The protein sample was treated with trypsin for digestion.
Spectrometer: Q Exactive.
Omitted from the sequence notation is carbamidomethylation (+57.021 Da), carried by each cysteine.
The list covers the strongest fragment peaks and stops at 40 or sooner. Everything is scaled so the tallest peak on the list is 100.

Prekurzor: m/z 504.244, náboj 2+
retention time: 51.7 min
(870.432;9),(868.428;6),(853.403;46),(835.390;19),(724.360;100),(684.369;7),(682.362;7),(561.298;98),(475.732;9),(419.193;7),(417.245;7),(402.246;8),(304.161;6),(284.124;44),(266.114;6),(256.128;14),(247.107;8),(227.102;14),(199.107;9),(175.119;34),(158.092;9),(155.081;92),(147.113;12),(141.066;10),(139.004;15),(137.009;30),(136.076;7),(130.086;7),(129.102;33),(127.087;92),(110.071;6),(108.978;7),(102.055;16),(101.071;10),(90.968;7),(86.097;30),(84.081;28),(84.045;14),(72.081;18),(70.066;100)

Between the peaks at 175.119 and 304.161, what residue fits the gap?
The step is 129.042; glutamate (E) has residue mass 129.043 and matches it.

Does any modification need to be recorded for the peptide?
Yes, deamidation on Q3.

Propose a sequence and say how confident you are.
GPQ(deam)YGSLER (99%)

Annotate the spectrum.
70.066 [P immonium]; 724.360 [y6]; 561.298 [y5]; 127.087 [a2]; 155.081 [b2]; 853.403 [y7]; 284.124 [b3]; 175.119 [y1]; 86.097 [L/I immonium]; 835.390 [y7-H2O]; 102.055 [E immonium]; 84.045 [E-H2O immonium]; 256.128 [a3]; 227.102 [int(PQ(deam))]; 158.092 [y1-NH3]; 475.732 [y8^2]; 199.107 [int(PQ(deam)-CO)]; 136.076 [Y immonium]; 417.245 [y3]; 266.114 [b3-H2O]; 304.161 [y2]